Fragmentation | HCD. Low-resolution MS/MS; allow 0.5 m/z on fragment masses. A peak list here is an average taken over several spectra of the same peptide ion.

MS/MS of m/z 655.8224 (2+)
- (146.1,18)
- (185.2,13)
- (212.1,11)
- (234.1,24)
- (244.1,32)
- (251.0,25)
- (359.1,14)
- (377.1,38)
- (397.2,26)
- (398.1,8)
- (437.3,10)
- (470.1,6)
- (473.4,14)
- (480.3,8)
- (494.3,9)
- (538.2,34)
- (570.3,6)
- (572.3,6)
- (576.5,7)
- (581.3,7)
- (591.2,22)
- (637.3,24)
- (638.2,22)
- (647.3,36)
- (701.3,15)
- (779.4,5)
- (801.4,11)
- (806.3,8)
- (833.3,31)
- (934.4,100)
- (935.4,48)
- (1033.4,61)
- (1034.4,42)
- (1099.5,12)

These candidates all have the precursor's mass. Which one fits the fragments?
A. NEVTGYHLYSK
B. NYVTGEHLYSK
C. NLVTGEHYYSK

B. b and y ions with a match: 5 for A, 8 for B and 2 for C.

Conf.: 99%
Ions assigned: 234.1 y2; 359.1 b3-H2O; 377.1 b3; 397.2 y3; 398.1 y3 13C; 647.3 y5; 801.4 b7; 833.3 y7; 934.4 y8; 935.4 y8 13C; 1033.4 y9; 1034.4 y9 13C